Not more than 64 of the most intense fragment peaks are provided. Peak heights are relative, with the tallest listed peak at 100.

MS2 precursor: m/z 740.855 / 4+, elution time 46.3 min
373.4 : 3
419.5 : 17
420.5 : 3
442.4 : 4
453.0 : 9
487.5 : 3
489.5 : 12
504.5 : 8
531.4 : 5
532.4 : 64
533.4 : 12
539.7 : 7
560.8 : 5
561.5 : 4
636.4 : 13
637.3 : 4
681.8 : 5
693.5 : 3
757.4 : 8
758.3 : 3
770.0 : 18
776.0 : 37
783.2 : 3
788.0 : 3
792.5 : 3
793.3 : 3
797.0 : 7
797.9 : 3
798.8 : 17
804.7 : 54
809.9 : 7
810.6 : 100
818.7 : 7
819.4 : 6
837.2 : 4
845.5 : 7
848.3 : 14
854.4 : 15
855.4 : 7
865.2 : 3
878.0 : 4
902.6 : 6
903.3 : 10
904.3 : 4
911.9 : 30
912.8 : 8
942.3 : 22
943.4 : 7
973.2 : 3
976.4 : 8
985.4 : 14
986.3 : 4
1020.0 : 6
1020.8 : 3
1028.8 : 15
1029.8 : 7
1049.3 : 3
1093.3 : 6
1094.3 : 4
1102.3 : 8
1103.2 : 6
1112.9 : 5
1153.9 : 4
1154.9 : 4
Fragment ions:
489.5	y4
636.4	y5
797.0	y13 2+
854.4	y14 2+
911.9	y15 2+
985.4	y16 2+
1028.8	y17 2+
1102.3	y18 2+
810.6	y20 3+
848.3	y21 3+
419.5	b1
532.4	b2
757.4	b4
453.0	b5 2+
878.0	b12 2+
942.3	b13 2+
804.7	y20-H2O 3+
504.5	a2
420.5	b1 isotope
533.4	b2 isotope
637.3	y5 isotope
758.3	b4 isotope
Shortlist:
1. [iTRAQ8plex]-NIPQM[Oxidation]SFDDTEREPDQTFSLNR	99%
Cleavages seen: 12 of 21; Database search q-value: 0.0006; Precursor neutral mass: 2959.391 Da; Order taken from the database: P3-Q4, T10-R12, P14-T17, S19-R22

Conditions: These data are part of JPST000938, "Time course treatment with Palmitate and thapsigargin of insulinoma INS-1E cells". Sampled organism(s): Rattus rattus. Sample details: material: INS-1E insulinoma cells; strain: INS-1E. Proteins were digested with trypsin. The instrument was LTQ Orbitrap Velos, and the fragmentation method was CID. Fragment masses are of low resolution, good to about 0.5 m/z.